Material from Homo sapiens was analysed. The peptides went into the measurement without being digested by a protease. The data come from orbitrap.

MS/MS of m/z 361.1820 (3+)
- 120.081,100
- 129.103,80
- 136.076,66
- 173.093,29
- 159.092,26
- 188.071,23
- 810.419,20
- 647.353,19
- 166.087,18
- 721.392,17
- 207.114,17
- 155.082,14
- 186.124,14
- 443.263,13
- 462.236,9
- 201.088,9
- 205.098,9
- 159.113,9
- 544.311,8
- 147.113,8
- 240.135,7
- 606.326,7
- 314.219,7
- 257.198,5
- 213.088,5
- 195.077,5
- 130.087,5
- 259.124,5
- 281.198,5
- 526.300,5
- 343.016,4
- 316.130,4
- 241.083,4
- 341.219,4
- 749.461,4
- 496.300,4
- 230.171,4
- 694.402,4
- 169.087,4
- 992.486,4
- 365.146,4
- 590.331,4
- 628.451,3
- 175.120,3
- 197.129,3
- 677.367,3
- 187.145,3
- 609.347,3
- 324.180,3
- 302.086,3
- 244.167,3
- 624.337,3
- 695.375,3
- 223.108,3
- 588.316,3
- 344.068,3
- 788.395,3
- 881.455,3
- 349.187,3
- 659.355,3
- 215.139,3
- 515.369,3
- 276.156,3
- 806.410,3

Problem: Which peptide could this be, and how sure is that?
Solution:
1. AEAYGKKEW - 99%

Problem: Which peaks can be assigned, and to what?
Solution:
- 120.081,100 unknown
- 129.103,80 unknown
- 136.076,66 immonium Y
- 173.093,29 a2
- 159.092,26 immonium W
- 188.071,23 unknown
- 810.419,20 y6
- 647.353,19 y5
- 166.087,18 unknown
- 721.392,17 unknown
- 207.114,17 unknown
- 155.082,14 unknown
- 186.124,14 unknown
- 443.263,13 internal-GKKE
- 462.236,9 y3
- 201.088,9 b2
- 205.098,9 y1
- 159.113,9 unknown
- 544.311,8 unknown
- 147.113,8 unknown
- 240.135,7 unknown
- 606.326,7 unknown
- 314.219,7 internal-GKK
- 257.198,5 unknown
- 213.088,5 unknown
- 195.077,5 unknown
- 130.087,5 unknown
- 259.124,5 unknown
- 281.198,5 unknown
- 526.300,5 unknown
- 343.016,4 unknown
- 316.130,4 y2-H2O
- 241.083,4 unknown
- 341.219,4 unknown
- 749.461,4 unknown
- 496.300,4 unknown
- 230.171,4 unknown
- 694.402,4 unknown
- 169.087,4 unknown
- 992.486,4 y8-H2O
- 365.146,4 unknown
- 590.331,4 y4
- 628.451,3 unknown
- 175.120,3 unknown
- 197.129,3 unknown
- 677.367,3 unknown
- 187.145,3 unknown
- 609.347,3 unknown
- 324.180,3 y5++
- 302.086,3 unknown
- 244.167,3 unknown
- 624.337,3 unknown
- 695.375,3 unknown
- 223.108,3 y3-NH3++
- 588.316,3 unknown
- 344.068,3 unknown
- 788.395,3 unknown
- 881.455,3 y7
- 349.187,3 internal-YGK
- 659.355,3 unknown
- 215.139,3 unknown
- 515.369,3 unknown
- 276.156,3 unknown
- 806.410,3 unknown